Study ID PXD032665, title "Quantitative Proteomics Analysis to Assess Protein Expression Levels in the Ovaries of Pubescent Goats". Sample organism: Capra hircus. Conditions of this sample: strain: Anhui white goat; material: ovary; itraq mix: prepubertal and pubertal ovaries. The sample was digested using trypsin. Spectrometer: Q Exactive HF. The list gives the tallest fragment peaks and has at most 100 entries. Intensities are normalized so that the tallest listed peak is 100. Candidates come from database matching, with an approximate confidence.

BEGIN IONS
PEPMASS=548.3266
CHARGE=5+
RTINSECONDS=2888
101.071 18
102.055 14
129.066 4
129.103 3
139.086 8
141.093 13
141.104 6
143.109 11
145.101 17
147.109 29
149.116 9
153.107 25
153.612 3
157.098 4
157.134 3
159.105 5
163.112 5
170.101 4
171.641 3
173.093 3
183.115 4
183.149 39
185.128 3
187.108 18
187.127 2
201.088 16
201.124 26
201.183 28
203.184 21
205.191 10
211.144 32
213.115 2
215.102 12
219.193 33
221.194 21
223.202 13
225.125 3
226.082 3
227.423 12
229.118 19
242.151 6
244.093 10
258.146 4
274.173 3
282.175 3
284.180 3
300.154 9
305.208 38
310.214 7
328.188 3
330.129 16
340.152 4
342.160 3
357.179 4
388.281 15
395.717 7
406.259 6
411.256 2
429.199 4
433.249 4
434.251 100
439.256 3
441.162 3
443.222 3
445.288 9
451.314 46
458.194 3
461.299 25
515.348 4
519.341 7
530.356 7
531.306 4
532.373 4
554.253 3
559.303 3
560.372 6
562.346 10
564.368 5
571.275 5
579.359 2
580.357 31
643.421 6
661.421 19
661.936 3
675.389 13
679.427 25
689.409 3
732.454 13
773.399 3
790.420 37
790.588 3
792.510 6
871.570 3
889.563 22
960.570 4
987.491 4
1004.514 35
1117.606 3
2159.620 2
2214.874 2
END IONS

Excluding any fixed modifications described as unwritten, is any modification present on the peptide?
Yes, specifically an iTRAQ 8-plex tag on the N-terminus, an iTRAQ 8-plex tag on K11 and an iTRAQ 8-plex tag on K16.

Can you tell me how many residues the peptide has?
16 amino acid residues.

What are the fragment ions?
451.314 is y1 | 580.357 is y2 | 679.427 is y3 | 792.510 is y4 | 889.563 is y5 | 445.288 is y5^2+ | 434.251 is b1 | 675.389 is b3 | 790.420 is b4 | 1004.514 is b6 | 1117.606 is b7 | 562.346 is y2-H2O | 661.421 is y3-H2O | 773.399 is b4-NH3 | 987.491 is b6-NH3 | 406.259 is a1 | 519.341 is a2 | 300.154 is internal DLA | 330.129 is internal DVD | 429.199 is internal DLAE | 439.256 is internal PLVE | 732.454 is internal AEVK(itraq8) | 101.071 is imm(Q) | 102.055 is imm(E) | 305.208 is cleaved tag

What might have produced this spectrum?
(itraq8)-ELQDVDLAEVK(itraq8)PLVEK(itraq8) (very strong, 99%)

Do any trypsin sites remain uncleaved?
Count: 0.

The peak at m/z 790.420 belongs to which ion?
For m/z 790.420, the assignment is b4: the first 4 residues (ELQD), charge 1+.

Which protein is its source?
N-myc downstream regulated 1 (NDRG1, A0A452ET94), residues 4 to 19.

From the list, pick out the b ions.
b1, b3, b4, b6 and b7.